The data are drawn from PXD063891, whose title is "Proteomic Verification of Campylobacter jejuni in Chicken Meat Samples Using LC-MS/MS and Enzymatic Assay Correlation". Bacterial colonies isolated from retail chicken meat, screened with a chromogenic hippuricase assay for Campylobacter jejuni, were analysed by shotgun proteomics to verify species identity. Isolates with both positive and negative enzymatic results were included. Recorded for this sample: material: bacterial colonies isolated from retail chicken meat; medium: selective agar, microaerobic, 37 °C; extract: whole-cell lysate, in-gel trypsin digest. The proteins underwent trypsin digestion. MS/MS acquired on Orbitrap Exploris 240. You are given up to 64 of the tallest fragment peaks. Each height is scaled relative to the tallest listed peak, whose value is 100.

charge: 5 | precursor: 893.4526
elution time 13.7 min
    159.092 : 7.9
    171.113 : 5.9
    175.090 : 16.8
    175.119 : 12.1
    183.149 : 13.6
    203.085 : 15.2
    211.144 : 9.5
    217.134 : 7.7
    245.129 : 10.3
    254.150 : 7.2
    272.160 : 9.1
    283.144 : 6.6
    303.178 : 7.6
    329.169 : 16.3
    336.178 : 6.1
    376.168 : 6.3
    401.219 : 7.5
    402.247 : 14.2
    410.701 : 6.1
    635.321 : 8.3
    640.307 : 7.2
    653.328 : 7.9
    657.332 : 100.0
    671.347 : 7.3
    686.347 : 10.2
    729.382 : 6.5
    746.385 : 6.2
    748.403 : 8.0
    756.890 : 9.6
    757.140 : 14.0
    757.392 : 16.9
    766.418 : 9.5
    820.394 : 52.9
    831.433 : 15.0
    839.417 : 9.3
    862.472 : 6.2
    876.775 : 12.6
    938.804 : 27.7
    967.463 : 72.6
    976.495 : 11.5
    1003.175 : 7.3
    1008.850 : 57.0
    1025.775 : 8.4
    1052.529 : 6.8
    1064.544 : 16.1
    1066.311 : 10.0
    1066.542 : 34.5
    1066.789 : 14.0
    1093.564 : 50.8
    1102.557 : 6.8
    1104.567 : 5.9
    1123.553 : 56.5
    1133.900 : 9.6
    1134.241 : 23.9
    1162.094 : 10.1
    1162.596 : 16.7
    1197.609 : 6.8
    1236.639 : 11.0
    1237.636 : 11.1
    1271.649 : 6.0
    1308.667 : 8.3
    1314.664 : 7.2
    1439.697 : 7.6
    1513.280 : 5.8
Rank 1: AMYDQTLKLPFMPLWSFAHPQAIDLSERLASYAPGDLNR, 90%
Modifications: none; Formula: C204H308N52O57S2; Calculated monoisotopic mass: 4462.2242 Da; Precursor error: +0.5 ppm; Matched intensity: 39%; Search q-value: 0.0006; Residues the ladder does not order: A1-M2, Y3-L9, P10-F11, S16-F17, P20-D24, L25-L29, A30-A33, P34-D36, L37-N38
Explained peaks: 159.092 imm W, 175.090 a2, 175.119 y1, 203.085 b2, 254.150 int LAS-H2O, 272.160 int LAS, 336.178 y6(2+), 376.168 int PFM, 402.247 y3, 671.347 y6, 729.382 y20(3+), 831.433 y15(2+), 876.775 y24(3+), 938.804 y25(3+), 976.495 y26(3+), 1008.850 y27(3+), 1052.529 y28(3+), 1064.544 b9, 1093.564 y20(2+), 1133.900 y30(3+), 1134.241 b29(3+), 1162.094 y21(2+), 1162.596 y21(2+) isotope, 1197.609 y22(2+), 1308.667 b11, 1314.664 y24(2+), 1439.697 b12